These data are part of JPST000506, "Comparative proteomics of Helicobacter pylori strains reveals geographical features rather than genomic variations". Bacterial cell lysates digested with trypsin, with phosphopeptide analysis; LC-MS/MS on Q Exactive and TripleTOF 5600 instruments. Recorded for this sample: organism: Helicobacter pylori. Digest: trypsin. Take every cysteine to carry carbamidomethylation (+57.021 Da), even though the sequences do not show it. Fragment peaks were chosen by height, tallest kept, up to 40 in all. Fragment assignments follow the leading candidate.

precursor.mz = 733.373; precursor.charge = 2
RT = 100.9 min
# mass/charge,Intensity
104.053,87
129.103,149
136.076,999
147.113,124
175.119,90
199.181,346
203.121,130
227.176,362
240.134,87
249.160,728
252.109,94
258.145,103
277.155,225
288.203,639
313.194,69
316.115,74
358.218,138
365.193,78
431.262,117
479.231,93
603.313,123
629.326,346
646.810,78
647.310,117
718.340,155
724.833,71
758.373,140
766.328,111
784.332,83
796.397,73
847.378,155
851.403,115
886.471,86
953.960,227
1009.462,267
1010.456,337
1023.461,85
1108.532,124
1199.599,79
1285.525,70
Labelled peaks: y(1) +K 147.113, y(4) +ATC 479.231, y(8) 851.403, y(10) +GT 1009.462, y(11) +V 1108.532, b(2) +LL 227.176, b(3) +M 358.218, y(1)-H2O 129.103, a(2) 199.181, internal VGT-H2O 240.134, internal VGT 258.145, immonium M 104.053
Call: LLMVGTSEGVATCK
Posterior probability: 0.90
Competing matches: nothing close
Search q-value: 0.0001 | Neutral mass: 1464.731 Da | Stretches of unproven order: G5-T6, S7-V10, A11-C13